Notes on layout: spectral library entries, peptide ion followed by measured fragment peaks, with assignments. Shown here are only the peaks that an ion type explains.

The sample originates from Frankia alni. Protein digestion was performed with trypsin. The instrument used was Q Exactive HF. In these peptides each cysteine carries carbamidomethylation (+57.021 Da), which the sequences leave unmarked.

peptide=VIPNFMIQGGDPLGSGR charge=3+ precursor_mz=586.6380
175.119;29 = y1, 185.165;100 = a2, 213.160;38 = b2, 258.145;13 = internal-LGS, 293.668;62 = y6 2+,
359.171;74 = y4-NH3, 376.194;75 = y4, 463.224;17 = y10-H2O 2+, 489.278;30 = y5, 490.211;47 = internal-PNFM,
571.320;15 = b5, 603.296;31 = internal-PNFMI, 702.364;16 = b6, 815.400;62 = y9, 926.430;14 = y10-NH3,
943.458;31 = y10, 1056.538;17 = y11
How sure: 99%

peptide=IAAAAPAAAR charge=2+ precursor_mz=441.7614
70.066;25 = imm(P), 86.097;100 = imm(L/I), 112.087;3 = imm(R-NH3), 129.112;3 = imm(R), 141.102;3 = internal-AP-CO,
143.082;13 = internal-AA, 157.133;49 = a2, 169.097;11 = internal-AP, 175.120;20 = y1, 185.128;71 = b2,
214.119;20 = internal-AAA, 240.133;3 = internal-AAP, 243.146;19 = y5 2+, 256.165;23 = b3, 285.154;17 = internal-AAAA,
327.203;9 = b4, 485.283;63 = y5, 556.320;27 = y6, 627.357;24 = y7, 698.396;49 = y8,
769.431;13 = y9
How sure: 99%